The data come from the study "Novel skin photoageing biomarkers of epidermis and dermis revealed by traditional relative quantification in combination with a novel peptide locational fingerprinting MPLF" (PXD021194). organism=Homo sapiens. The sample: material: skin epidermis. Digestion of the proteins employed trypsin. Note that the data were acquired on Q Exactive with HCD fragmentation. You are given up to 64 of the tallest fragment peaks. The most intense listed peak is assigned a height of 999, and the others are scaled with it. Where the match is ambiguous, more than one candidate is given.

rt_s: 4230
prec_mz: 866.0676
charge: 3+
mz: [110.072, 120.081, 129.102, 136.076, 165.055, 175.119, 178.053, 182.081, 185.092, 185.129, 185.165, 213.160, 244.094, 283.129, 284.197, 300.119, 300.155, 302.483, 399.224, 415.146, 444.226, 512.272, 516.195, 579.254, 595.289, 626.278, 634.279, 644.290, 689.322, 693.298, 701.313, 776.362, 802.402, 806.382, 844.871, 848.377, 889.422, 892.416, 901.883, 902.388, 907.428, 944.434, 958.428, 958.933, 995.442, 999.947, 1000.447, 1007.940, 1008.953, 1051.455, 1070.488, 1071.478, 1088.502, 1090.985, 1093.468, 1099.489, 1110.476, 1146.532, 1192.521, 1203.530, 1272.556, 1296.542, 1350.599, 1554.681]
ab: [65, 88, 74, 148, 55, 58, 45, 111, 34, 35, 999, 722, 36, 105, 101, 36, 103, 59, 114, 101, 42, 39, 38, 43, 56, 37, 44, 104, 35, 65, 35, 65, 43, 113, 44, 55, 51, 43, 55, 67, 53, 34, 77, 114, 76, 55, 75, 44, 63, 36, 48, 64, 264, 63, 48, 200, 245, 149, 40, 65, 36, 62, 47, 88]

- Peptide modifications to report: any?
  No.

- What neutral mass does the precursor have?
  In daltons, 2595.181, from (m/z − 1.00728) × 3.

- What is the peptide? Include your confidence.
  {"VLADPSDDTKGFFDPNTHENLTY": 0.99}

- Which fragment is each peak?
  a2 at 185.165 | b2 at 213.160 | y9 at 1088.502 | y19²⁺ at 1099.489 | Imm-Y at 136.076 | b4 at 399.224 | y1 at 182.081 | y2 at 283.129 | internal PSDDTK at 644.290 | internal LAD at 300.155 | b3 at 284.197 | internal DPSD at 415.146 | y13 at 1554.681 | Imm-F at 120.081 | y10 at 1203.530 | y6 at 776.362 | internal PNTHEN at 693.298 | Imm-H at 110.072 | y9-NH3 at 1071.478 | y19-NH3²⁺ at 1090.985 | y9-H2O at 1070.488 | y11 at 1350.599 | y15²⁺ at 892.416 | internal PNTHE at 579.254 | y21²⁺ at 1192.521 | internal PSDDT at 516.195 | internal EN at 244.094 | internal DPS at 300.119 | internal LA at 185.129 | internal PS at 185.092